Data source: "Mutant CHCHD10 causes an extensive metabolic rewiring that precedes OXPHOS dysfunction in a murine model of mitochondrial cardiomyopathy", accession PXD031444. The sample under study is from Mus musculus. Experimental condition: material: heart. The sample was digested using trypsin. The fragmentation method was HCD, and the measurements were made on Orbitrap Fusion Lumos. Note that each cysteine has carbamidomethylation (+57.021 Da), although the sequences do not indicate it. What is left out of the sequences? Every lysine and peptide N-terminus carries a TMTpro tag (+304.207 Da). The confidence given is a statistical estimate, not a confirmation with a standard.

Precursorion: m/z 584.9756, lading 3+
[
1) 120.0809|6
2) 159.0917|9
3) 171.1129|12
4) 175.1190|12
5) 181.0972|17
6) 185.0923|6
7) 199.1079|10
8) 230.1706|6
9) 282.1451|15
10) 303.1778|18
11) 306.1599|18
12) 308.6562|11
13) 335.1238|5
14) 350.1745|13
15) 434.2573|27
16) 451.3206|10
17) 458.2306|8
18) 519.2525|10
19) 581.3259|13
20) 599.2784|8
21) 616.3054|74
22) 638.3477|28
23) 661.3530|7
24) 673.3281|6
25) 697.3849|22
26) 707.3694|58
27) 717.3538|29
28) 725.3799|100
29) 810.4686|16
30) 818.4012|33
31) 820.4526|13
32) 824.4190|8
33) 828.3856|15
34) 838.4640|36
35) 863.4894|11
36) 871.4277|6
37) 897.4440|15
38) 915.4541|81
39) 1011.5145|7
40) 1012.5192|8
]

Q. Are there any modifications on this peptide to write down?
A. No reportable modification.

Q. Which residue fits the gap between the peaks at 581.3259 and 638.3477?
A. With a residue mass of 57.0215, glycine (G) matches the gap of 57.0218.

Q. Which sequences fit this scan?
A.
- EFGSLPTTPSEQR, probability 0.99

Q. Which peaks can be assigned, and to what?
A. 120.0809: immonium F, 171.1129: internal PT-CO, 175.1190: y1, 181.0972: internal PT-H2O, 185.0923: internal PS, 199.1079: internal PT, 303.1778: y2, 308.6562: y5 2+, 350.1745: y6-H2O 2+, 434.2573: b1, 458.2306: y8 2+, 519.2525: y4, 581.3259: b2, 599.2784: y5-NH3, 616.3054: y5, 638.3477: b3, 697.3849: a4, 707.3694: b4-H2O, 717.3538: y6, 725.3799: b4, 810.4686: a5, 818.4012: y7, 820.4526: b5-H2O, 838.4640: b5, 897.4440: y8-H2O, 915.4541: y8, 1011.5145: y9-NH3, 1012.5192: y9-NH3 13C

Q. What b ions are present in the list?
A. b1, b2, b3, b4 and b5.

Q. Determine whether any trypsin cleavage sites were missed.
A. The peptide contains none.